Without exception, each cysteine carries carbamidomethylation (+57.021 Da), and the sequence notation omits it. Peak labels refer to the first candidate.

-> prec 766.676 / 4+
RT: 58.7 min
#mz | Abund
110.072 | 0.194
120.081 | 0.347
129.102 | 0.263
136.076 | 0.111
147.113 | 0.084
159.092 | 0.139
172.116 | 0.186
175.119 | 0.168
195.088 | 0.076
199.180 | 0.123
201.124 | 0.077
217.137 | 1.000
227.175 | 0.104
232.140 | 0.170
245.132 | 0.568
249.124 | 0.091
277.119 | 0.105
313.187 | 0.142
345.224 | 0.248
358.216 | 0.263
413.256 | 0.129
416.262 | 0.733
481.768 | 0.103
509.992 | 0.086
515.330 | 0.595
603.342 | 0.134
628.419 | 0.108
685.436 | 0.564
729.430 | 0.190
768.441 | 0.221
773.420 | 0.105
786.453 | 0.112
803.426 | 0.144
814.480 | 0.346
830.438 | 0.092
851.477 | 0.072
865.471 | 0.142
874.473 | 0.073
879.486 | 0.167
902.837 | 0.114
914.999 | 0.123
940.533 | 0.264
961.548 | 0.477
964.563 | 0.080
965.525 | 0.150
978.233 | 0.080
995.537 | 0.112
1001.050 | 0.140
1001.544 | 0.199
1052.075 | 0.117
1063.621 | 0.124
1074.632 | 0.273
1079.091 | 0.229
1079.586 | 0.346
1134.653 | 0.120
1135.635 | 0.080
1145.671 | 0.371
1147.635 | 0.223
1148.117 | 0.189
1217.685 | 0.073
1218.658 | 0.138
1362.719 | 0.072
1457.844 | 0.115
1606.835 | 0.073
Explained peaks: imm H = 110.072, imm F = 120.081, imm W = 159.092, y_1 = 175.119, int(HG) = 195.088, int(LL-CO) = 199.180, a_2 = 217.137, int(LL) = 227.175, y_2 = 232.140, b_2 = 245.132, int(FE-CO) = 249.124, int(FE) = 277.119, int(PSK) = 313.187, y_3 = 345.224, b_3 = 358.216, int(LIW) = 413.256, y_4 = 416.262, y_5 = 515.330, y_6 = 628.419, y_7 = 685.436, y_14^2 = 729.430, y_15^2 = 786.453, y_8 = 814.480, y_17^2 = 879.486, y_26^3 = 902.837, y_18^2 = 914.999, y_27^3 = 940.533, y_9 = 961.548, y_19^2 = 965.525, y_28^3 = 978.233, b_19^2 = 995.537, y_20^2 = 1001.050, y_20^2 iso1 = 1001.544, b_20^2 = 1052.075, b_9 = 1063.621, y_10 = 1074.632, y_22^2 = 1079.091, y_22^2 iso1 = 1079.586, b_10 = 1134.653, y_11 = 1145.671, y_23^2 = 1147.635, b_11-H2O = 1217.685, b_23^2 = 1218.658, y_14 = 1457.844, b_15 = 1606.835
Ranked matches:
  MLLIWLHGVATAGENPSKALFEGLVAIGR - almost certain, 99%
Matched intensity: 82%; Cleavages seen: 22 of 28; From protein: Ankyrin repeat and death domain-containing protein 1A (ANKDD1A, Q495B1); Residues: 462-490; Precursor neutral mass: 3062.675 Da; Order not shown by the fragments: I4-L6, G8-V9, G13-E14, P16-K18

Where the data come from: This one is from Homo sapiens. Digestion enzyme: trypsin. Ions fragmented via HCD.